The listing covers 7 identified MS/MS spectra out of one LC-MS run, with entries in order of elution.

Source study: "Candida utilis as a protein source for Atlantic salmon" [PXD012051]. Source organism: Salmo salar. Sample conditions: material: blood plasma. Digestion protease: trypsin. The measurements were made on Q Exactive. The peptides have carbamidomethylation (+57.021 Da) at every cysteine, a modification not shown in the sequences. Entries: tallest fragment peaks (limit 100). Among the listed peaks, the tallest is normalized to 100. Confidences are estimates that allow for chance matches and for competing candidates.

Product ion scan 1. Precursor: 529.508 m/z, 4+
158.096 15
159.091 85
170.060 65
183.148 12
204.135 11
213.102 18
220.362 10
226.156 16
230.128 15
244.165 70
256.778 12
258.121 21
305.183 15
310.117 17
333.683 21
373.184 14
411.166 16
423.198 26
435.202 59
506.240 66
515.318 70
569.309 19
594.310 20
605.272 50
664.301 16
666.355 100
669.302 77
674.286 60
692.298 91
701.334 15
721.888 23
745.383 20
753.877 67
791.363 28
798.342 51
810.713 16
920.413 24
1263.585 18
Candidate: WASTYPQRPNM[Oxidation]TPSTHPK [probable]
Matched intensity: 33%
Fragment matches:
159.091 → immonium W
226.156 → y2-H2O
230.128 → a2
244.165 → y2
258.121 → b2
333.683 → y6++
423.198 → PSTH internal
569.309 → y5
666.355 → y6
753.877 → y13++

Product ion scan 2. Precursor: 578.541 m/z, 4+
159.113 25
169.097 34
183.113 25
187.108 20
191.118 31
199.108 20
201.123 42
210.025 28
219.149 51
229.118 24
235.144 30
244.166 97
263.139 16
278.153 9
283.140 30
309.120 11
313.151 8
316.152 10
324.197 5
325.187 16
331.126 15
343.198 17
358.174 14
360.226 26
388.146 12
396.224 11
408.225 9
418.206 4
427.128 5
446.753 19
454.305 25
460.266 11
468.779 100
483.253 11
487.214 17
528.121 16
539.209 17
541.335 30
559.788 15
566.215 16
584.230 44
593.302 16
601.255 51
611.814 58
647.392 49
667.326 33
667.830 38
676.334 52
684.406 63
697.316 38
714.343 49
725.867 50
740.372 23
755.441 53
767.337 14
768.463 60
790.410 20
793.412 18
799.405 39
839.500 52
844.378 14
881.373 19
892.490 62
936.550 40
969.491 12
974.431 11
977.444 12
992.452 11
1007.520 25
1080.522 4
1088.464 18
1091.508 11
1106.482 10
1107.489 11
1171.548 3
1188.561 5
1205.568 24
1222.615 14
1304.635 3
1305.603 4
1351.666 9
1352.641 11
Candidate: VGSNENIFVESQDHAGGPLNVK [secure]
Matched intensity: 47%
Fragment matches:
201.123 → VE-CO internal
229.118 → VE internal
283.140 → AGGP internal
316.152 → VES internal
325.187 → PLN internal
331.126 → SNE internal
343.198 → y3-NH3
358.174 → b4
360.226 → y3
388.146 → GSNE internal
446.753 → y9++
487.214 → b5
559.788 → y11-NH3++
584.230 → b6-NH3
601.255 → b6
611.814 → y12++
667.326 → y13-H2O++
667.830 → y13-NH3++
676.334 → y13++
684.406 → y7
697.316 → b7-NH3
714.343 → b7
725.867 → y14++
755.441 → y8
790.410 → y15-H2O++
799.405 → y15++
844.378 → b8-NH3
892.490 → y9
1007.520 → y10
1222.615 → y12
1351.666 → y13

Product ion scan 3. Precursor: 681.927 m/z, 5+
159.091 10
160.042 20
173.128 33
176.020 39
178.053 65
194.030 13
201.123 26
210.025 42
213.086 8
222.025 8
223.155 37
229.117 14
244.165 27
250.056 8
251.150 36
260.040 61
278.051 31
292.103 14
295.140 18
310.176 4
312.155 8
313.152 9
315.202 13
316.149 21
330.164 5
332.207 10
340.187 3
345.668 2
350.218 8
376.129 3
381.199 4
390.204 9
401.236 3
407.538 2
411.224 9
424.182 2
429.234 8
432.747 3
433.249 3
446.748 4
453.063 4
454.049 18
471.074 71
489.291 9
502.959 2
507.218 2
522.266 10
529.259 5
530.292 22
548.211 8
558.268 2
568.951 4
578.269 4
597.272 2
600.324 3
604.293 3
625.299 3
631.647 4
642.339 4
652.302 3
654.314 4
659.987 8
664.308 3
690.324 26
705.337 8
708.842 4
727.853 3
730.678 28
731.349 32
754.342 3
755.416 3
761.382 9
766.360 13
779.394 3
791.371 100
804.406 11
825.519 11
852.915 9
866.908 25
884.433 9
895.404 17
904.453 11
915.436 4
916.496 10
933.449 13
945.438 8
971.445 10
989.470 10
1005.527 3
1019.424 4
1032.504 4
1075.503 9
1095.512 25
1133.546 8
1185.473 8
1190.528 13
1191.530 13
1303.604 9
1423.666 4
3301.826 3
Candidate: HIVGDKEIICDSSLHWSPDPNTITCSQAPK [secure]
Matched intensity: 34%
Fragment matches:
159.091 → immonium W
223.155 → a2
244.165 → y2
251.150 → b2
295.140 → PNT-H2O internal
313.152 → PNT internal
315.202 → y3
332.207 → b3-H2O
345.668 → y6++
350.218 → b3
376.129 → CSQ internal
381.199 → b7-H2O++
390.204 → b7++
424.182 → PDPN internal
446.748 → b8++
522.266 → b5
530.292 → y5
568.951 → b15+++
659.987 → b17+++
690.324 → y6
727.853 → b13++
730.678 → b19+++
779.394 → b7
791.371 → y7
852.915 → b15++
904.453 → y8
989.470 → b17++
1095.512 → b19++

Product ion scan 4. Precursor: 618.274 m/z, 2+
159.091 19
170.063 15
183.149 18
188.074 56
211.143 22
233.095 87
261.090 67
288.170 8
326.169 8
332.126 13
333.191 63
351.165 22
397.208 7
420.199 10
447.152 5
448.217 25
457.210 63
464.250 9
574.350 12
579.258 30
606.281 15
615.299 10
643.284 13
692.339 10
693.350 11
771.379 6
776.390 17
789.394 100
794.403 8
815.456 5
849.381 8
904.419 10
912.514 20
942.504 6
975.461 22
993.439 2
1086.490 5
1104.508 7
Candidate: MEADPLMDWK [secure]
Matched intensity: 70%
Fragment matches:
159.091 → immonium W
183.149 → PL-CO internal
211.143 → PL internal
233.095 → a2
261.090 → b2
326.169 → DPL internal
332.126 → b3
333.191 → y2
397.208 → ADPL internal
447.152 → b4
448.217 → y3
457.210 → DPLM internal
579.258 → y4
692.339 → y5
771.379 → y6-H2O
789.394 → y6
904.419 → y7
975.461 → y8
1086.490 → y9-H2O
1104.508 → y9

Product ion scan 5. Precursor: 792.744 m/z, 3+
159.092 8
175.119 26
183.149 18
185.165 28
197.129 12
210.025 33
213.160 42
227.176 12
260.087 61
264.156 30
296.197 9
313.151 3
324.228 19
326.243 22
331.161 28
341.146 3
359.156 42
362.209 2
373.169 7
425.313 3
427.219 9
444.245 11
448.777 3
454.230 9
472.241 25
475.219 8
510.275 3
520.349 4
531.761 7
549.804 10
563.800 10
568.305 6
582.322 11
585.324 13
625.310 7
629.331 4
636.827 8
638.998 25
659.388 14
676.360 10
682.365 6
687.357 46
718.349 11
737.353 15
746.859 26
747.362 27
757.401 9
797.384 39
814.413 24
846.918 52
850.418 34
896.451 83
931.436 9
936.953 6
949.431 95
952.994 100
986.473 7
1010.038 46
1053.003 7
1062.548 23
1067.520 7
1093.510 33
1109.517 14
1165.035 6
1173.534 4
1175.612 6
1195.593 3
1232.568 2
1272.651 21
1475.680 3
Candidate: SGDVIIVVTGWRPGPGYTNTMR [secure]
Matched intensity: 52%
Fragment matches:
159.092 → immonium W
175.119 → y1
185.165 → VI-CO internal
213.160 → VI internal
227.176 → II internal
260.087 → b3
326.243 → VII internal
331.161 → a4
341.146 → b4-H2O
359.156 → b4
425.313 → VIIV internal
444.245 → a5
454.230 → b5-H2O
472.241 → b5
585.324 → b6
625.310 → y11++
718.349 → y12++
746.859 → y13++
747.362 → y13++ 13C
797.384 → y14++
846.918 → y15++
896.451 → y16++
952.994 → y17++
1093.510 → y10
1475.680 → y13-NH3

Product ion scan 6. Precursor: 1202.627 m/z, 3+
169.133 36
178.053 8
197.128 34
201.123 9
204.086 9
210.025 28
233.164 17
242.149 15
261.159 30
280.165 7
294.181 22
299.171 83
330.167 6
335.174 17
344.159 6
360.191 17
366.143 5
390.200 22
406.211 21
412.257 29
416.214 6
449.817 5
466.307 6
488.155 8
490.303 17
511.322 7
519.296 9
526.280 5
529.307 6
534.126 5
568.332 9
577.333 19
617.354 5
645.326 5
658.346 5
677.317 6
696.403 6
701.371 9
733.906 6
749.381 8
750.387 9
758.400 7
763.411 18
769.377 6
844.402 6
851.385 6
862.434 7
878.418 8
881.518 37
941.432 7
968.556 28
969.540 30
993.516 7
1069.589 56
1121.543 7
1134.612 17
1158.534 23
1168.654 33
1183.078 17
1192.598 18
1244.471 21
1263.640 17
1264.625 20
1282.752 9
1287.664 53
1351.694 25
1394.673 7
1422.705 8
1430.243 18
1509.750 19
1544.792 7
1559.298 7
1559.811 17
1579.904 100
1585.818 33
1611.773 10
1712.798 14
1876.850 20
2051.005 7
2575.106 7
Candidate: LFEVTSAGVKPIPSLVEDRIDVSECTPFLAGMK [probable]
Matched intensity: 18%
Fragment matches:
233.164 → a2
261.159 → b2
335.174 → y3
390.200 → b3
406.211 → y4
519.296 → y5
763.411 → y7
862.434 → y15++
1287.664 → y23++
1351.694 → y24++
1559.298 → y29++
1559.811 → y29++ 13C

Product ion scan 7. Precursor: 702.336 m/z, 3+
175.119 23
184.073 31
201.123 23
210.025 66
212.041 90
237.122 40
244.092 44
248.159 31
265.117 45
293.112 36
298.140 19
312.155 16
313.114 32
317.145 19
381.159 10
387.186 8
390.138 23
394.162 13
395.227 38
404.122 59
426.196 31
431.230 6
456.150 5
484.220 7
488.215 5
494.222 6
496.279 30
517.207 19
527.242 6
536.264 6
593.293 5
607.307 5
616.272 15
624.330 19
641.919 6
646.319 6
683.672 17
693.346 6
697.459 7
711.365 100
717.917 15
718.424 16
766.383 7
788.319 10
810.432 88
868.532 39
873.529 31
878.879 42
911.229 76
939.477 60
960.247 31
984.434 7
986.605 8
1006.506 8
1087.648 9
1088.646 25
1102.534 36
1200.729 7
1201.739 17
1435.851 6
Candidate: DQCIVDGLTYEVSQTFTK with an M+1 precursor [probable]
Matched intensity: 41%
Fragment matches:
244.092 → b2
248.159 → y2
317.145 → SQT internal
387.186 → DGLT internal
394.162 → TYE internal
395.227 → y3
404.122 → b3
488.215 → CIVD internal
496.279 → y4
517.207 → b4
593.293 → y10-H2O++
607.307 → y5-NH3
616.272 → b5
624.330 → y5
693.346 → y6-H2O
711.365 → y6
788.319 → b7
810.432 → y7
939.477 → y8
984.434 → b9-H2O
1102.534 → y9